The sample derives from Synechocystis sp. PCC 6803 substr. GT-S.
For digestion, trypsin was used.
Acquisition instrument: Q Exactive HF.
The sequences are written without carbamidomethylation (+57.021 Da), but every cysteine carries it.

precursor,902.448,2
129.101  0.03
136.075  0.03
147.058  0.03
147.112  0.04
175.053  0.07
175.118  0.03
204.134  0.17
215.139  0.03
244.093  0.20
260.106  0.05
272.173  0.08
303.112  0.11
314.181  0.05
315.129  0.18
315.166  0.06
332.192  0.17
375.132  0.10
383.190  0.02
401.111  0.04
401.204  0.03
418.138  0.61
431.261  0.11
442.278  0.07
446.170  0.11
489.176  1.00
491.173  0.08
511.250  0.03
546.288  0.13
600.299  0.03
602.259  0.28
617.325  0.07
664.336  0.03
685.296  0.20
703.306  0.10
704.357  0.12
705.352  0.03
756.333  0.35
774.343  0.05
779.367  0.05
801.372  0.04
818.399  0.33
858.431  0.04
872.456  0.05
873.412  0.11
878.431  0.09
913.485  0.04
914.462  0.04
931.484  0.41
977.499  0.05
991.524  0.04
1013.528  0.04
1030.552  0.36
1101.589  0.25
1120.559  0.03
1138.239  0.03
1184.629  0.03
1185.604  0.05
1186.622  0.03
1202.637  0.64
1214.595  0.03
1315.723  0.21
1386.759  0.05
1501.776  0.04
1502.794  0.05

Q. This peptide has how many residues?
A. 17 residues in total.

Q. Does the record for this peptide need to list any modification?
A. Yes, as follows: carbamylation on the N-terminus.

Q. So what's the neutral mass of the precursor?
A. The value is 1802.881 Da, the product of (m/z − 1.00728) and 2.

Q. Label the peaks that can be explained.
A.
y1 +K: 147.112
y2 +G: 204.134
y3 +Q: 332.192
y4 +V: 431.261
y5 +D: 546.288
y6 +A: 617.325
y7 +S: 704.357
y8 +N: 818.399
y9 +I: 931.484
y10 +V: 1030.552
y11 +A: 1101.589
y12 +T: 1202.637
y13 +I: 1315.723
y14 +A: 1386.759
y15 +D: 1501.776
b1 +(+43.01)-M: 175.053
b2 +Q: 303.112
b3 +D: 418.138
b4 +A: 489.176
b5 +I: 602.259
b6 +T: 703.306
b7 +A: 774.343
b8 +V: 873.412
y1-H2O: 129.101
y3-H2O: 314.181
y3-NH3: 315.166
y6-NH3: 600.299
y8-NH3: 801.372
y9-NH3: 914.462
y10-NH3: 1013.528
y12-H2O: 1184.629
y12-NH3: 1185.604
b3-NH3: 401.111
b6-H2O: 685.296
b7-H2O: 756.333
a1: 147.058
internal IT: 215.139
internal QD: 244.093
internal QDA: 315.129
internal DAIT: 401.204

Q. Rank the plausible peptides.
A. (+43.01)-MQDAITAVINSADVQGK, probability 0.90

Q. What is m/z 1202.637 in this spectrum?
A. The identity of the m/z 1202.637 peak is y12: the last 12 residues (TAVINSADVQGK), charge 1+.

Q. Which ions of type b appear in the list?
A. b1, b2, b3, b4, b5, b6, b7 and b8.

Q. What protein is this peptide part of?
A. Allophycocyanin beta chain (apcB, Q01952), residues 1 to 17.